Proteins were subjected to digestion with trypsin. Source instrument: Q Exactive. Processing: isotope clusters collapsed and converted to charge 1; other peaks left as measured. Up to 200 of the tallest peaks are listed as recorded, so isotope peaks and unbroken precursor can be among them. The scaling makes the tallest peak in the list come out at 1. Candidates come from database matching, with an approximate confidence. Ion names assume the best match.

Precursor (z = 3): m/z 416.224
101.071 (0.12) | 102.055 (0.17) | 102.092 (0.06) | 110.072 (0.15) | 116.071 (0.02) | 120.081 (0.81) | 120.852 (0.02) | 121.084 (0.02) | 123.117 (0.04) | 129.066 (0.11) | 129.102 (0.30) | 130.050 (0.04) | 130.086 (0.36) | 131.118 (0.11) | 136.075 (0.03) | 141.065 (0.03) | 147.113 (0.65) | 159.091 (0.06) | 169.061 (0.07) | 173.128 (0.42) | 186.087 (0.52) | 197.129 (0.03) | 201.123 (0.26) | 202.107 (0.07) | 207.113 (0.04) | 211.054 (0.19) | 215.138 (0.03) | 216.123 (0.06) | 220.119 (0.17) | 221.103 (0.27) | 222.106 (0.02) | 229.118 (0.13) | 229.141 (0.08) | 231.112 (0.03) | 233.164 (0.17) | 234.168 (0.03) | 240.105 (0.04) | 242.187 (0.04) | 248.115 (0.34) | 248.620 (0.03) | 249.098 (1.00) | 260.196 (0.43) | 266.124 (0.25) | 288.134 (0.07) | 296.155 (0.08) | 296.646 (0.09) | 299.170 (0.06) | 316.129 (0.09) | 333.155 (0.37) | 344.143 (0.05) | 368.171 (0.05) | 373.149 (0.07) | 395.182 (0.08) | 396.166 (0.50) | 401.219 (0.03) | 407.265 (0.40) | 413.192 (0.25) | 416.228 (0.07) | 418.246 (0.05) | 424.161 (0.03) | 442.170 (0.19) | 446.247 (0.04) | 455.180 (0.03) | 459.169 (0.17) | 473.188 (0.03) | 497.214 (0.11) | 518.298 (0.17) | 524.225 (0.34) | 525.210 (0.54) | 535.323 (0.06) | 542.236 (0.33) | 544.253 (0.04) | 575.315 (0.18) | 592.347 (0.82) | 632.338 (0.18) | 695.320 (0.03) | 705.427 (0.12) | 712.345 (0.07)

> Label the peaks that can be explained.
* 147.11 = y1+ +K
* 260.20 = y2+ +L
* 407.27 = y3+ +F
* 535.32 = y4+ +Q
* 592.35 = y5+ +G
* 705.43 = y6+ +L
* 266.12 = b2+ +QH
* 413.19 = b3+ +F
* 542.24 = b4+ +E
* 712.35 = b6+ +LG
* 129.10 = y1-H2O+
* 130.09 = y1-NH3+
* 242.19 = y2-H2O+
* 518.30 = y4-NH3+
* 575.32 = y5-NH3+
* 248.12 = b2-H2O+
* 249.10 = b2-NH3+
* 395.18 = b3-H2O+
* 396.17 = b3-NH3+
* 524.23 = b4-H2O+
* 525.21 = b4-NH3+
* 695.32 = b6-NH3+
* 101.07 = a1+
* 186.09 = internal-GQ
* 299.17 = internal-LGQ
* 333.16 = internal-GQF
* 102.06 = imm(E)
* 110.07 = imm(H)
* 120.08 = imm(F)
* 121.08 = imm(F) iso1

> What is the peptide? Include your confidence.
QHFELGQFLK (near certain)

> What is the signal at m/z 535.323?
Assignment for m/z 535.323: y4+, i.e. the last 4 residues (QFLK), charge 1+.

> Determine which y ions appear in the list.
y1, y2, y3, y4, y5 and y6.